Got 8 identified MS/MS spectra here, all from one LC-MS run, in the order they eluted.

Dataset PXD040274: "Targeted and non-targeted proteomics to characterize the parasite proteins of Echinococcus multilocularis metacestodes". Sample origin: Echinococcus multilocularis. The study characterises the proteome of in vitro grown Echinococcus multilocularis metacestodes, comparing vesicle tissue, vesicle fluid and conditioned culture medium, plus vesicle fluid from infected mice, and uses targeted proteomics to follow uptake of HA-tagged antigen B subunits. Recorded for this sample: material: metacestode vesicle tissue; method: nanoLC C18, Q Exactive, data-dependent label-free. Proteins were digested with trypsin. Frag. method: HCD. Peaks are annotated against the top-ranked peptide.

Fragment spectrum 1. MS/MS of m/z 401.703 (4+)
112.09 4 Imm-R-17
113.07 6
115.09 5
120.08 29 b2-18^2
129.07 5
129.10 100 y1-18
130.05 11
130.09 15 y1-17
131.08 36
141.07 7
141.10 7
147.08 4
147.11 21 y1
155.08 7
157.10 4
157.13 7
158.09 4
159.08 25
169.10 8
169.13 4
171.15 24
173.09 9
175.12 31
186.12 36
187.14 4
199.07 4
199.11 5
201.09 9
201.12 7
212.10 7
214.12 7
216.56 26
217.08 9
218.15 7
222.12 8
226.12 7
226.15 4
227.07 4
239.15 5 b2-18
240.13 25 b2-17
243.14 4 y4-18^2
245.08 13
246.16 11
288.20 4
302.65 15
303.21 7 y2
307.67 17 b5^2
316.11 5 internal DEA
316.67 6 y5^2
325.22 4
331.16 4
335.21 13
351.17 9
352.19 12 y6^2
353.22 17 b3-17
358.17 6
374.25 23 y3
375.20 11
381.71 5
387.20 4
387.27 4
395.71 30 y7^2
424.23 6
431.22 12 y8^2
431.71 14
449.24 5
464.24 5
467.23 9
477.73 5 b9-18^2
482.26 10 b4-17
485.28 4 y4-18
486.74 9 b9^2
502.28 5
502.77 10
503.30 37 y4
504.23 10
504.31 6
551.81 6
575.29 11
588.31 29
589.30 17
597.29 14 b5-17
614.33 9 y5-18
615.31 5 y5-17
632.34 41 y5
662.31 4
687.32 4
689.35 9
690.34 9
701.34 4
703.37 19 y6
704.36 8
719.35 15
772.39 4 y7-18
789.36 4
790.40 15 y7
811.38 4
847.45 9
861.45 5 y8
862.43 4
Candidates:
- QKIEDEASAEEARK [0.99]
Modified residues: none; Observed mass: 1602.783 Da

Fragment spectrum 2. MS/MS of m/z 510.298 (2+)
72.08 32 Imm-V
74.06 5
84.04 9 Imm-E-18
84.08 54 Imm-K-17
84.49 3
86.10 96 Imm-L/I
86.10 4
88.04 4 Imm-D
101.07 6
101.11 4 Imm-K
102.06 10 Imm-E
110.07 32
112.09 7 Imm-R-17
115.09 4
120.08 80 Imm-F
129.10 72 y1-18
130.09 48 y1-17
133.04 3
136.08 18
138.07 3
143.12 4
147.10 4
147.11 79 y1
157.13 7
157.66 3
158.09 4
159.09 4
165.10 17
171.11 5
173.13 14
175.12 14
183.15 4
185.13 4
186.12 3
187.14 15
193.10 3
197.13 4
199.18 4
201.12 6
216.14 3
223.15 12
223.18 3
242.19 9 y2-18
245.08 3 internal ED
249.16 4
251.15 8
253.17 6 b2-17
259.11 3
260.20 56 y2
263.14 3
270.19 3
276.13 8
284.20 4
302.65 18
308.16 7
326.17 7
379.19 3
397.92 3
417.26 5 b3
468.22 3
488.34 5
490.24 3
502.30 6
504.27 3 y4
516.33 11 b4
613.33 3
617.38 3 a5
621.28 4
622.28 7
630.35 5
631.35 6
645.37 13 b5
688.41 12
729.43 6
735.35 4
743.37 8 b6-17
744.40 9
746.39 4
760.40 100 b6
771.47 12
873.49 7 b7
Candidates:
- RLFVEDLK [0.99]
Modified residues: none; Source protein: Kinesin-like protein (EmuJ_001025000, A0A068YK45); Position in protein: 819-826; Observed mass: 1018.581 Da

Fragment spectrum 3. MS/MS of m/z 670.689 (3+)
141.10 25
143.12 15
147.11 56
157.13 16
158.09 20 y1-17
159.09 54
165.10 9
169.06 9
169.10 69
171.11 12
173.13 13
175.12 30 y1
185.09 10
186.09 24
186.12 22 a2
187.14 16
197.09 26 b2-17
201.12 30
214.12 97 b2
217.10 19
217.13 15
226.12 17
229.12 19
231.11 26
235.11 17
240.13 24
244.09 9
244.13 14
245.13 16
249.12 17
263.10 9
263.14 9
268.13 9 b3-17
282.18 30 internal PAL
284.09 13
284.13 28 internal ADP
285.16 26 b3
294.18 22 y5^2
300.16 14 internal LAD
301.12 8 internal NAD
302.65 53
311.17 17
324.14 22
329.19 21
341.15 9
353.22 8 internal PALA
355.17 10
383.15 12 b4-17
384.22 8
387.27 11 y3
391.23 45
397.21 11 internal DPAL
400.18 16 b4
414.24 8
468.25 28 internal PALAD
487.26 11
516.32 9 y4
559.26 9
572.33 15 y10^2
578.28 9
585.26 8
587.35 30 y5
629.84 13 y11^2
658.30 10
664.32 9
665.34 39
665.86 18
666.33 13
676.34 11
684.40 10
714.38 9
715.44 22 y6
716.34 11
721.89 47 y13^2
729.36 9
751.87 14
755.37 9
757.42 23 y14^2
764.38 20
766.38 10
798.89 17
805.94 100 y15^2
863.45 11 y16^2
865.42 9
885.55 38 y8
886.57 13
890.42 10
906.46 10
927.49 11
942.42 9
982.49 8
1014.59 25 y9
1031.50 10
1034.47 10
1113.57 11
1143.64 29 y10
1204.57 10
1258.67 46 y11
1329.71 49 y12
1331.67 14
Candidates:
- VNADPALADEEGLKAEVLR [0.99]
Modified residues: none; Source protein: Protein bicaudal D (EmuJ_001090250, A0A068YEG8); Position in protein: 423-441; Observed mass: 2009.045 Da

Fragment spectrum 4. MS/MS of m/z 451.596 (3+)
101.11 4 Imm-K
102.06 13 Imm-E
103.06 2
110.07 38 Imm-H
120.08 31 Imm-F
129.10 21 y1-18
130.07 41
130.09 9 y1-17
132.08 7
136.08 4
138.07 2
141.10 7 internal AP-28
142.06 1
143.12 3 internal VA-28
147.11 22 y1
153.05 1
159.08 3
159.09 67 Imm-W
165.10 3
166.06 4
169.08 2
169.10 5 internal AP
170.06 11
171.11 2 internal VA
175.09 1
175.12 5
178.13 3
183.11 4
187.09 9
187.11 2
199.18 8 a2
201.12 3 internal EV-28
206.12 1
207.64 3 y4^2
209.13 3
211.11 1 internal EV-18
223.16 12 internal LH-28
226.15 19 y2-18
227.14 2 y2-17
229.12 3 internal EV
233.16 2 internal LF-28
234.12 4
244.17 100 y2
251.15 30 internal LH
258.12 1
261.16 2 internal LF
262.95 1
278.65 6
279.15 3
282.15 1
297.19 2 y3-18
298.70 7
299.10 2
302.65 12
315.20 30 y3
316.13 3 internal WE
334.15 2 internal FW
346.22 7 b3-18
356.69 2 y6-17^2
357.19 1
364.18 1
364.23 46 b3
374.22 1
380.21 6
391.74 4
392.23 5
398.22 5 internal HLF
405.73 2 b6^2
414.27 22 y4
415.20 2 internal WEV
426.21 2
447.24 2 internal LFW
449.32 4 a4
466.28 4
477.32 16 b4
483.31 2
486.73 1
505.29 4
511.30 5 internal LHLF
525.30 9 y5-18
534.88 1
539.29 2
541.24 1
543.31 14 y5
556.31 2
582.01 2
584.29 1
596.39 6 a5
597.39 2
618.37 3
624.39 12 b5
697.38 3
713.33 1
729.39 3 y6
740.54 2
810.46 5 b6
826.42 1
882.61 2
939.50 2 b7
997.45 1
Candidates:
- LLHLFWEVAPK [0.90]
- LHLLFWEVAPK [0.05]
The order of two neighbouring residues is in doubt.
Modified residues: none; Source protein: Coatomer subunit beta (EmuJ_000777200, A0A068Y5X9); Position in protein: 79-89; Observed mass: 1351.766 Da

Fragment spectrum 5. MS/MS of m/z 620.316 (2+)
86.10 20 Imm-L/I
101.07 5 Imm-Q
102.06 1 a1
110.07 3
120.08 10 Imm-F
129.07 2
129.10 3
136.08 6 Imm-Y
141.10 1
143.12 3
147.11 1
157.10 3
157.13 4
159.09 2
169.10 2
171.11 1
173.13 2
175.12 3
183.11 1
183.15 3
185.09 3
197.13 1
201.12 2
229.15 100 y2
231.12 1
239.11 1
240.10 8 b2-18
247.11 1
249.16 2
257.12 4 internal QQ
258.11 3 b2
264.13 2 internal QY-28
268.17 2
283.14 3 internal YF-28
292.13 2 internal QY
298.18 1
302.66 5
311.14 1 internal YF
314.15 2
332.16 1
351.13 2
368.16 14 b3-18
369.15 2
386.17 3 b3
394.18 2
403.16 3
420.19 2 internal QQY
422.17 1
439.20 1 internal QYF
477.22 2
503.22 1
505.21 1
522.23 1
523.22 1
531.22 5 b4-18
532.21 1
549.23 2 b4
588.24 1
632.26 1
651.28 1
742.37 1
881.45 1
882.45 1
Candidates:
- EQQYFTTIPL [0.90]
Modified residues: none; Source protein: Dipeptidyl peptidase 3 (EmuJ_001028100, A0A068YK72); Position in protein: 717-726; Observed mass: 1238.617 Da

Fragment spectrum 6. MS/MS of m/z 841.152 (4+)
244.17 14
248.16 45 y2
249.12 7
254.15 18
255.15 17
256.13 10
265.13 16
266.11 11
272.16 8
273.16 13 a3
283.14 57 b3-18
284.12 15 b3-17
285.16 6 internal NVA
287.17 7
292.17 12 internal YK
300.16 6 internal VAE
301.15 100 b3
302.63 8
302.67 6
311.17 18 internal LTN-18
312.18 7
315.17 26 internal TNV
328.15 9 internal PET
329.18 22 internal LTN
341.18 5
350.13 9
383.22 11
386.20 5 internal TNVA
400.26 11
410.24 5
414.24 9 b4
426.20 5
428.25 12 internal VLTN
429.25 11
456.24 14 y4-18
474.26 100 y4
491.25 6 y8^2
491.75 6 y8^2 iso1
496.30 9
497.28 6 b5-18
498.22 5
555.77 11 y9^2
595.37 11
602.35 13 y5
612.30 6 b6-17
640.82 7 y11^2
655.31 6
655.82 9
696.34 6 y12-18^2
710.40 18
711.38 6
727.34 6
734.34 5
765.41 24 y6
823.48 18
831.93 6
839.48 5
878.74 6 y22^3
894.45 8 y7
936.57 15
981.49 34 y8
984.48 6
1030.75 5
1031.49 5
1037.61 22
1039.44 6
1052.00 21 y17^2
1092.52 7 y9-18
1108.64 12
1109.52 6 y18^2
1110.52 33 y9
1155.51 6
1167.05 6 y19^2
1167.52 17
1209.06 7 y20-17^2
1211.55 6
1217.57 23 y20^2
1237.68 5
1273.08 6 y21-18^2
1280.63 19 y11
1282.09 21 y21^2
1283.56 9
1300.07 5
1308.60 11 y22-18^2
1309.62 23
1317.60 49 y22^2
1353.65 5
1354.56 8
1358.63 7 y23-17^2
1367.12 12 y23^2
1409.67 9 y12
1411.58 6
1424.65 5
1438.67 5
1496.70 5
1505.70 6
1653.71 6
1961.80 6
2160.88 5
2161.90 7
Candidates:
- NSVLTNVAETDDGRFFWEGLESEYKPETK [0.99]
Modified residues: none; Observed mass: 3360.579 Da

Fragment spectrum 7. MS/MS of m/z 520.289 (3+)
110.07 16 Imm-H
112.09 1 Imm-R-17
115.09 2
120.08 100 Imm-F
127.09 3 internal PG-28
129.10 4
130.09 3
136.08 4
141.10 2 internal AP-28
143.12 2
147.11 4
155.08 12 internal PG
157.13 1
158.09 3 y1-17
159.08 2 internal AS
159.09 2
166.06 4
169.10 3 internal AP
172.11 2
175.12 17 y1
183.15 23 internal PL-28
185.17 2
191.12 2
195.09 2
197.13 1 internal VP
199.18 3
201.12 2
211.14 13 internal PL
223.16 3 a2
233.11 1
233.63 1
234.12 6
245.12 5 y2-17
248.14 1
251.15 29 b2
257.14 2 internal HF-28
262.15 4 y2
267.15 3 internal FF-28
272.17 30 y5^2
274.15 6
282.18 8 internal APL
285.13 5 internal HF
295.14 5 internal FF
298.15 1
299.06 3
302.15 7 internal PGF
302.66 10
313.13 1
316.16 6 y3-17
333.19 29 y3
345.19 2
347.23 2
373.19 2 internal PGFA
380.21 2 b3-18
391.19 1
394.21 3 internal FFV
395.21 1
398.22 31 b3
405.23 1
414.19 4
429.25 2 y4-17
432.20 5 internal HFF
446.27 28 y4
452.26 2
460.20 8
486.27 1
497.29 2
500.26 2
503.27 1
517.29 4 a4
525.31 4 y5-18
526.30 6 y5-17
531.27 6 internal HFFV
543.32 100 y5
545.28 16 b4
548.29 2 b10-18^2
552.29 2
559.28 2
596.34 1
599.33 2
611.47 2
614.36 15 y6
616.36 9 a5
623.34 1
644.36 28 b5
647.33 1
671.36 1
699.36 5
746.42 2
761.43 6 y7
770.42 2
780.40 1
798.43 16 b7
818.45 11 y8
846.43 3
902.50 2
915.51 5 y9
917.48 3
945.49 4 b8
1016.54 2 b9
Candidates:
- LHFFVPGFAPLASR [0.99]
Modified residues: none; Source protein: Tubulin beta-3 chain (TUB-3, Q9NFZ5); Position in protein: 263-276; Observed mass: 1557.845 Da

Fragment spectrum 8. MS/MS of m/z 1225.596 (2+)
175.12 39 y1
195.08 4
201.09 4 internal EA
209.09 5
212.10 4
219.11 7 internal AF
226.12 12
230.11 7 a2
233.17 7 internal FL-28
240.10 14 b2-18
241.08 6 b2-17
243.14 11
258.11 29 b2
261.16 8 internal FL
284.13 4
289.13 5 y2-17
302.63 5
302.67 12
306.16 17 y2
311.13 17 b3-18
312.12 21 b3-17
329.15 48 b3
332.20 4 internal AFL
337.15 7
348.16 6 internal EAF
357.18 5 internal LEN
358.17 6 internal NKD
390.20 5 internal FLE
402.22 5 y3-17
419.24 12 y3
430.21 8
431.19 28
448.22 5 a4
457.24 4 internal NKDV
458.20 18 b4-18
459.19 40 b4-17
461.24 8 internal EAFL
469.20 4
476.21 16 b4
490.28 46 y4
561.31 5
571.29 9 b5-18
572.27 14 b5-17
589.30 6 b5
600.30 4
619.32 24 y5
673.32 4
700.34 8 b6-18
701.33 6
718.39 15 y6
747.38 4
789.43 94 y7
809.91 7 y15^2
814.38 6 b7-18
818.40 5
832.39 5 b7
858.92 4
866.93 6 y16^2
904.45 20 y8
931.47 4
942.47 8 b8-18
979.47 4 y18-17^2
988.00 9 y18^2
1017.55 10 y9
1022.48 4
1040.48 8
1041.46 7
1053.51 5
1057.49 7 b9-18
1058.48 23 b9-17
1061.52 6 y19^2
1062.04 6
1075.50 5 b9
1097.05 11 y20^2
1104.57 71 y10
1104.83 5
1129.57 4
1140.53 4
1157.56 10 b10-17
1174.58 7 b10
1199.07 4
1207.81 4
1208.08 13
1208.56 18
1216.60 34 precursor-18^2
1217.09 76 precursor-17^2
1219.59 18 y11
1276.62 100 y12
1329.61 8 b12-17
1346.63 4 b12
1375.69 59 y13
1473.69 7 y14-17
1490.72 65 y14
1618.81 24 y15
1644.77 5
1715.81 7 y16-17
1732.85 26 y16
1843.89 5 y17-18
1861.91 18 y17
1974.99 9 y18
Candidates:
- QEAFLENKDVGDSLDAVEALMR [0.99]
Modified residues: none; Source protein: Spectrin alpha actinin (EmuJ_000151600, A0A087VZH0); Position in protein: 502-523; Observed mass: 2449.177 Da